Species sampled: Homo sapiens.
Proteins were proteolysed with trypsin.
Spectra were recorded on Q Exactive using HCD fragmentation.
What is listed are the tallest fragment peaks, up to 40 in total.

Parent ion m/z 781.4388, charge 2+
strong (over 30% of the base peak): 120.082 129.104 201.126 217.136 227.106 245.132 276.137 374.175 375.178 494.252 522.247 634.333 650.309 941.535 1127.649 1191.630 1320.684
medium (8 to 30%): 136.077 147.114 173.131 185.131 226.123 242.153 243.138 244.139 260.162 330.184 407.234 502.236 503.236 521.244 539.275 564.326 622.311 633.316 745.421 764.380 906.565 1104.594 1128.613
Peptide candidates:
1. VTFSPATIENELIK [fair]
Neutral mass: 1560.863 Da
Fragment annotation:
- immonium F, 120.082
- y1-H2O, 129.104
- y1, 147.114
- a2, 173.131
- b2, 201.126
- b3-H2O, 330.184
- y10 2+, 564.326
- y6, 745.421
- y8-H2O, 941.535
- y10, 1127.649